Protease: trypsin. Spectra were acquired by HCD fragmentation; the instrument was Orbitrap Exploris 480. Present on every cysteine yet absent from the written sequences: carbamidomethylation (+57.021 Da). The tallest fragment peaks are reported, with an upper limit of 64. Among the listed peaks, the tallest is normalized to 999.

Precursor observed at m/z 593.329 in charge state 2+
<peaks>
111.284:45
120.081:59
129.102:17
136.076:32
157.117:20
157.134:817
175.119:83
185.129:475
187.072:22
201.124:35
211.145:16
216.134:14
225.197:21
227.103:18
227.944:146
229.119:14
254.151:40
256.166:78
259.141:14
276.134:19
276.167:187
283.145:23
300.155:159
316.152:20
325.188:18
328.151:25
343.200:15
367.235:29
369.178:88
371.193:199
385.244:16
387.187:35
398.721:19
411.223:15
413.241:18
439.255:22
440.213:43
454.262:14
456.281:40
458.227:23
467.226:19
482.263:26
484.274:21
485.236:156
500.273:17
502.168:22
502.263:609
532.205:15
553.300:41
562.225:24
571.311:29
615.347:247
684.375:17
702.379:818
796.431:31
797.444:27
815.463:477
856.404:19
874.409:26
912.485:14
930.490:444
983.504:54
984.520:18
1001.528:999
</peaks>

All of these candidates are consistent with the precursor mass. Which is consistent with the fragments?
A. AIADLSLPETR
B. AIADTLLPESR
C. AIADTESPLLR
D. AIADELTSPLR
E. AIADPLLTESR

Answer A: AIADLSLPETR. Compare the matched b and y ions: 13 for A, 7 for B, 7 for C, 7 for D and 7 for E.

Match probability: 0.99
Labelled peaks:
| m/z | ion |
|---|---|
| 157.13 | a2 |
| 175.12 | y1 |
| 185.13 | b2 |
| 187.07 | internal-AD |
| 201.12 | internal-LS |
| 211.15 | internal-LP |
| 227.10 | internal-PE |
| 229.12 | internal-DL |
| 256.17 | b3 |
| 259.14 | y2-17 |
| 276.17 | y2 |
| 300.16 | internal-IAD |
| 316.15 | internal-DLS |
| 328.15 | internal-PET |
| 343.20 | a4 |
| 371.19 | b4 |
| 387.19 | internal-ADLS |
| 413.24 | internal-IADL |
| 456.28 | a5 |
| 484.27 | b5 |
| 485.24 | y4-17 |
| 502.26 | y4 |
| 553.30 | b6-18 |
| 571.31 | b6 |
| 615.35 | y5 |
| 702.38 | y6 |
| 815.46 | y7 |
| 912.49 | y8-18 |
| 930.49 | y8 |
| 1001.53 | y9 |